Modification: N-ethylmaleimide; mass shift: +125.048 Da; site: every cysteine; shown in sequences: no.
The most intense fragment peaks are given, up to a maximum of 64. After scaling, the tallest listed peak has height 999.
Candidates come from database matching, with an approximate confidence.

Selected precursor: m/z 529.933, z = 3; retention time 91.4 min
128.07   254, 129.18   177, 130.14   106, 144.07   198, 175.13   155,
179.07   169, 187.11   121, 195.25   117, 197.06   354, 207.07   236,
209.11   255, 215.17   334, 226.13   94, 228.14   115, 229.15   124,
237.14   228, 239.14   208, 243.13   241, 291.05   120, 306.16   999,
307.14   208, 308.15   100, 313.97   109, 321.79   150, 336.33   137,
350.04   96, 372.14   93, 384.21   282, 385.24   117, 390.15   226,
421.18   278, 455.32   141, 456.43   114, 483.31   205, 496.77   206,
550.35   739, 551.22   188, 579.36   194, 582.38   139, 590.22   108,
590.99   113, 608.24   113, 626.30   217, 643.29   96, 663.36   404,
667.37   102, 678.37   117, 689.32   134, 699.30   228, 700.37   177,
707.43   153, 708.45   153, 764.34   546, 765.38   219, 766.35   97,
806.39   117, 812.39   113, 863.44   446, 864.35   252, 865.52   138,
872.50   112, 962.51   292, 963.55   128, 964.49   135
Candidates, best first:
#1 (+42.01)-EAFVHVVTLEDMR, 85%
PTMs: acetylation on the N-terminus | Monoisotopic mass: 1586.7763 Da | Explained intensity: 46% | Bond coverage: 9 of 12 | Protein: RNA-binding protein 12 (RBM12, Q9NTZ6) | Position in protein: 613-625 | Observed mass: 1586.777 Da
Ions assigned: {"306.16": "y2", "550.35": "y9^2+ or y4", "764.34": "y6", "863.44": "y7", "663.36": "y5", "215.17": "a2", "962.51": "y8", "421.18": "y3", "864.35": "y7 isotope", "243.13": "b2", "390.15": "b3", "765.38": "y6 isotope", "626.30": "b5", "144.07": "a1", "175.13": "y1", "963.55": "y8 isotope", "806.39": "b7-H2O", "608.24": "b5-H2O", "372.14": "b3-H2O"}

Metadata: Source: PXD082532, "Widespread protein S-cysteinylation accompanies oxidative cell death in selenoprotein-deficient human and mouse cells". Organisms in this study: Homo sapiens and Mus musculus. In situ TCA precipitation, lysis with NEM thiol blocking, acetone re-precipitation, in-gel trypsin digestion; C18 nanoLC 130-min gradient, Orbitrap Fusion Lumos with FAIMS (-40/-55/-70 V), DDA with HCD and ion-trap MS2. Recorded for this sample: extract: in-gel tryptic digest. Enzymatic digestion was performed using trypsin. Fragmentation was carried out by HCD, with Orbitrap Fusion Lumos as the instrument. Fragments were measured at unit resolution, so match them within 0.5 m/z.